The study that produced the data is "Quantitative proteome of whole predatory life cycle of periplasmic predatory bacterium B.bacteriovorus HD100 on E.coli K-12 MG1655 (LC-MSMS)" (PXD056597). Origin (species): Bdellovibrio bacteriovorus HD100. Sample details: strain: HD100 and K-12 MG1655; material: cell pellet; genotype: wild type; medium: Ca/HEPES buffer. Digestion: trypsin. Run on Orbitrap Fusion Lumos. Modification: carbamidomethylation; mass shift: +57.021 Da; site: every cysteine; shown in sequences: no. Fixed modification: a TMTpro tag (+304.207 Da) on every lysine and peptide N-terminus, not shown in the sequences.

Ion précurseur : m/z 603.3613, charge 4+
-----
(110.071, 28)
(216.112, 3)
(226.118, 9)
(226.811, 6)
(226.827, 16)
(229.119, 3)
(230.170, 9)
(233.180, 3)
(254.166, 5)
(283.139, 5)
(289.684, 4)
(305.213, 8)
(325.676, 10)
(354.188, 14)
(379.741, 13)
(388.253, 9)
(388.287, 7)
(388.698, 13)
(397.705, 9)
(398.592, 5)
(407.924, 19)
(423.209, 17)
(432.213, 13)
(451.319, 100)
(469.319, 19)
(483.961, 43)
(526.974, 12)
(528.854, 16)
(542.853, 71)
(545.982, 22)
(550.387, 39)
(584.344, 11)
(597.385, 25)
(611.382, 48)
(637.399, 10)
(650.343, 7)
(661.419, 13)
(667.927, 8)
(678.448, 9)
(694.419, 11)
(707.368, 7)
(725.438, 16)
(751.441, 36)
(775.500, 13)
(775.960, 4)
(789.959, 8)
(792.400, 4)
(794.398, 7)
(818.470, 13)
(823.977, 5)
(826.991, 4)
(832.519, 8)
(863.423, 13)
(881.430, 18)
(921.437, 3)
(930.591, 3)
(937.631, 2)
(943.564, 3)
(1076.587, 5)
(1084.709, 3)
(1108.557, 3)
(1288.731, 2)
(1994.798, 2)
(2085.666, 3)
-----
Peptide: KVTFHIDEGPQVK
Probability correct: 99%
Monoisotopic mass: 2409.4202 Da
Error: -1.7 ppm
Explained intensity: 62%
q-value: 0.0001
Protein: Bacterial surface antigen (Bd2495, Q6MKB1)
Residues: 321-333
Protein's organism: Bdellovibrio bacteriovorus
Annotation:
m/z 110.071: H immonium
m/z 226.118: int. PQ
m/z 229.119: int. ID
m/z 283.139: int. GPQ
m/z 305.213: intact tag
m/z 379.741: y4-NH3++
m/z 388.253: y4++
m/z 407.924: b5+++
m/z 451.319: y1
m/z 469.319: b3++
m/z 483.961: b7+++
m/z 526.974: b8+++
m/z 542.853: b4++
m/z 545.982: b9+++
m/z 550.387: y2
m/z 611.382: b5++
m/z 661.419: y3-NH3
m/z 667.927: b6++
m/z 678.448: y3
m/z 725.438: b7++
m/z 775.500: y4
m/z 789.959: b8++
m/z 818.470: b9++
m/z 832.519: y5
m/z 937.631: b3
m/z 1076.587: y7
m/z 1084.709: b4